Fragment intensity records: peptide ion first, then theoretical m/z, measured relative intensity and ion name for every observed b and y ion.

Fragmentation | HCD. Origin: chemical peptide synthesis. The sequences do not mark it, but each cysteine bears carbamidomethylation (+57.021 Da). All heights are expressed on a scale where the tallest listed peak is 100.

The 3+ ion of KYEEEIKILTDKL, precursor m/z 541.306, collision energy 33
132.102	100	y1
260.197	54	y2
292.166	8	b2
375.224	17	y3
415.771	12	y7^2
421.208	4	b3
472.313	12	y8^2
476.271	38	y4
517.282	21	b8^2
573.824	8	b9^2
589.356	42	y5
601.356	4	y10^2
624.348	8	b10^2
665.877	17	y11^2
679.293	25	b5
681.861	25	b11^2
702.440	33	y6
745.909	12	b12^2
747.409	29	y12^2
792.377	38	b6
830.535	12	y7
920.472	12	b7

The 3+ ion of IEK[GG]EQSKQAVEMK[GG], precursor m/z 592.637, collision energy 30
243.134	48	b2
261.156	100	y1
392.196	59	y2
410.205	2	y6^2
474.253	3	y7^2
479.254	5	b7^2
485.272	21	b3
521.239	17	y3
543.283	18	b8^2
578.801	35	b9^2
620.307	11	y4
628.336	29	b10^2
646.319	5	y10^2
691.344	8	y5
692.857	47	b11^2
742.373	11	b5
758.377	28	b12^2
767.388	35	y11^2
819.403	3	y6
829.405	9	b6
831.909	59	y12^2
957.500	7	b7
1034.530	4	y8
1085.559	4	b8
1156.596	6	b9
1255.664	6	b10
1291.631	3	y10
1384.707	4	b11

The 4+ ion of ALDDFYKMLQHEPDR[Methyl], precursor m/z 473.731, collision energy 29
185.128	16	b2
189.135	23	y1
304.162	1	y2
334.162	27	y5^2
398.191	1	y6^2
401.214	69	y3
444.224	3	y10^3
454.733	7	y7^2
493.247	25	y11^3
520.253	20	y8^2
530.257	29	y4
531.589	22	y12^3
569.931	100	y13^3
584.301	35	y9^2
607.626	27	y14^3
665.832	43	y10^2
667.316	33	y5
739.366	24	y11^2
795.374	7	y6
796.880	15	y12^2
854.393	18	y13^2
908.458	6	y7
1039.499	6	y8

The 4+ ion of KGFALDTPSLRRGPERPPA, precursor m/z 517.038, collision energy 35
186.124	2	b2
187.108	1	y2
284.160	3	y3
333.192	1	b3
404.229	2	b4
440.262	2	y4
444.921	3	y12^3
478.604	100	y13^3
516.946	5	y14^3
554.641	8	y15^3
578.320	16	y16^3
627.343	19	y17^3
632.340	12	b6
646.350	84	y18^3
659.366	2	b18^3
666.878	3	y12^2
717.402	2	y13^2
723.378	1	y7
774.916	2	y14^2
831.458	1	y15^2
866.976	1	y16^2

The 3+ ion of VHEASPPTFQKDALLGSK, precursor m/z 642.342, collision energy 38
147.113	22	y1
234.145	18	y2
237.135	100	b2
291.166	41	y3
311.153	6	b6^2
366.177	34	b3
404.250	29	y4
437.214	8	b4
517.334	9	y5
524.246	31	b5
553.814	1	y10^2
588.372	16	y6
604.338	4	y11^2
621.299	8	b6
652.864	12	y12^2
701.390	51	y13^2
703.398	25	y7
744.906	6	y14^2
819.400	3	b8
831.493	22	y8
959.552	10	y9
966.468	1	b9
1094.526	1	b10
1106.620	9	y10
1207.668	5	y11
1304.721	13	y12
1401.774	1	y13

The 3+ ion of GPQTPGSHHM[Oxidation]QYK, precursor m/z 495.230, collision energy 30
147.113	6	y1
155.081	26	b2
283.140	10	b3
310.176	3	y2
361.668	3	y5^2
384.188	7	b4
430.198	3	y6^2
473.714	3	y7^2
502.224	13	y8^2
550.751	100	y9^2
585.270	6	y4
601.275	53	y10^2
625.294	12	b7
665.304	9	y11^2
722.329	8	y5
859.388	3	y6
1003.441	2	y8
1100.494	9	y9

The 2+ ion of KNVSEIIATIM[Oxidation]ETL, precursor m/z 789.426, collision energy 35
132.102	40	y1
233.150	70	y2
243.145	11	b2
342.214	26	b3
392.732	5	b7^2
428.250	10	b8^2
429.246	18	b4
478.774	16	b9^2
509.228	35	y4
558.288	38	b5
608.834	6	b11^2
622.312	12	y5
671.372	100	b6
723.879	5	b13^2
784.456	97	b7
855.493	61	b8
956.541	59	b9
1069.625	27	b10
1216.661	6	b11